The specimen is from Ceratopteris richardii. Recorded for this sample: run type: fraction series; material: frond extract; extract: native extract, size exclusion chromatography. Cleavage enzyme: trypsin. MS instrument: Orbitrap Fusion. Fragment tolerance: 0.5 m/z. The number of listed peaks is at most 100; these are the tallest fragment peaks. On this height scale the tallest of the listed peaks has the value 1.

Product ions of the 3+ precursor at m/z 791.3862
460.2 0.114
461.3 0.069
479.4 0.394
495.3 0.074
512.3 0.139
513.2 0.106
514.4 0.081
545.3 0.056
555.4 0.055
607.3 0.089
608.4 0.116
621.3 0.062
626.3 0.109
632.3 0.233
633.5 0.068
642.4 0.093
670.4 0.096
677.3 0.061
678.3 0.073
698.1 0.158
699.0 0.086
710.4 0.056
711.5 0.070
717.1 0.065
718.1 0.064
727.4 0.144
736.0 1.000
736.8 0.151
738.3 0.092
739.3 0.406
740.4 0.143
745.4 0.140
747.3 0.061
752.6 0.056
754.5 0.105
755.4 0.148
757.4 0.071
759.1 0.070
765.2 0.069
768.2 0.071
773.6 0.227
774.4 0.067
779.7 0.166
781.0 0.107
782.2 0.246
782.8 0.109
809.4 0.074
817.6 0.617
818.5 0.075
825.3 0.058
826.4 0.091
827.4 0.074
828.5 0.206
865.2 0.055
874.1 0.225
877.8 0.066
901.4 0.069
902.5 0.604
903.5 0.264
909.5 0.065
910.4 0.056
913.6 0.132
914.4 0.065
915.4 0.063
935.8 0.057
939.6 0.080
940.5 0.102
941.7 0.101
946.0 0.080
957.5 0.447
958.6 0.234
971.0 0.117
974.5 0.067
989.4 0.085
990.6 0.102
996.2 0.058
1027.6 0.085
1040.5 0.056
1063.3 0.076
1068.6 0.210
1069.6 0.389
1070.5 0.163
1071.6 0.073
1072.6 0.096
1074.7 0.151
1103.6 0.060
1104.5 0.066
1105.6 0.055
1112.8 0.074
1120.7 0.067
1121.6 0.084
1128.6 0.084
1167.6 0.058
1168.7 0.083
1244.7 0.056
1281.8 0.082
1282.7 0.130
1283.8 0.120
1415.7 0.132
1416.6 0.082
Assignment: IYDYALYDNLGNPDLSADLAR
How sure: very strong, 99%
Alternatives: n/a
PTMs: none; Elemental formula: C106H158N26O36; Calculated mass: 2371.1332 Da; Error: +1.5 ppm; Explained intensity: 43%; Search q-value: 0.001; Protein match: Lipoxygenase (KP509_07G087700, A0A8T2UK21); Location: 184-204; Protein's organism: Ceratopteris richardii
Labelled peaks:
| m/z | ion |
|---|---|
| 479.4 | y9++ |
| 545.3 | y5 |
| 621.3 | y12++ |
| 626.3 | b5 |
| 632.3 | y6 |
| 633.5 | y6 iso1 |
| 642.4 | b11-H2O++ |
| 678.3 | y13++ |
| 736.0 | y14++ |
| 739.3 | b6 |
| 740.4 | b6 iso1 |
| 745.4 | y7 |
| 817.6 | y15++ |
| 874.1 | y16++ |
| 902.5 | b7 |
| 903.5 | b7 iso1 |
| 909.5 | y17++ |
| 957.5 | y9 |
| 958.6 | y9 iso1 |
| 989.4 | a8 |
| 1128.6 | y11 |
| 1244.7 | b10 |
| 1415.7 | b12 |
| 1416.6 | b12 iso1 |